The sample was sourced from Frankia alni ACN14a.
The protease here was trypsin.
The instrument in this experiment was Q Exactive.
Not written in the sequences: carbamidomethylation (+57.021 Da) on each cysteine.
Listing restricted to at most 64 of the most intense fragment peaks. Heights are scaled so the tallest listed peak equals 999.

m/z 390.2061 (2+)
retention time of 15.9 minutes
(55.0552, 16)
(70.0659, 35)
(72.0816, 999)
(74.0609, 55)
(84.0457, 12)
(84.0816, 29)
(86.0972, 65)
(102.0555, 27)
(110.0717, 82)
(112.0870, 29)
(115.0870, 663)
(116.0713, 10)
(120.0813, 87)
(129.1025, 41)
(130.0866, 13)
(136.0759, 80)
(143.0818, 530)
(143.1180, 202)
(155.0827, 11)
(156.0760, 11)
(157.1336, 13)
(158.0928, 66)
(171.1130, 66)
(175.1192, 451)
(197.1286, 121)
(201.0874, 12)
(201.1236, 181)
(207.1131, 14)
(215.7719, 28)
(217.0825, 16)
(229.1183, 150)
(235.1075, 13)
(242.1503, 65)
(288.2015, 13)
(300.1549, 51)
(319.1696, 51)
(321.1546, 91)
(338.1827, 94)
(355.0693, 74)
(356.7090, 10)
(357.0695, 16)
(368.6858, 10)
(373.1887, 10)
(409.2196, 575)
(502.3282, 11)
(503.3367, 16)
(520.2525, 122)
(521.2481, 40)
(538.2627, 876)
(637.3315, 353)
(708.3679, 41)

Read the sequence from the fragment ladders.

The precursor is at m/z 390.2061, its charge is 2+, and its neutral mass is 778.398 Da.

Series: y; read from: C-terminus; start: water plus a proton (19.018):
y1 175.1192: +156.1014 = R
y2 338.1827: +163.0635 = Y
y3 409.2196: +71.0369 = A
y4 538.2627: +129.0431 = E
y5 637.3315: +99.0688 = V
y6 708.3679: +71.0364 = A
Gap between the last y ion and the whole peptide (MH+): 71.04 = A

b series, N-terminal end first, starting from the mass of a proton (1.007):
b2 143.0818: +142.0745 = a gap consistent with A + A
b3 242.1503: +99.0685 = V

Answer: the peptide is AAVEAYR, with calculated mass 778.397 Da.

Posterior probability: 0.99
Fragment matches: {"imm. V": 72.0816, "imm. E-H2O": 84.0457, "imm. E": 102.0555, "imm. R-NH3": 112.0870, "a2": 115.0870, "imm. Y": 136.0759, "b2": 143.0818, "internal AV-CO": 143.1180, "y1-NH3": 158.0928, "internal AV": 171.1130, "y1": 175.1192, "internal EA": 201.0874, "internal VE-CO": 201.1236, "internal AY-CO": 207.1131, "internal VE": 229.1183, "internal AY": 235.1075, "b3": 242.1503, "internal AVE": 300.1549, "y5++": 319.1696, "y2-NH3": 321.1546, "y2": 338.1827, "y3": 409.2196, "y4-H2O": 520.2525, "y4": 538.2627, "y5": 637.3315, "y6": 708.3679}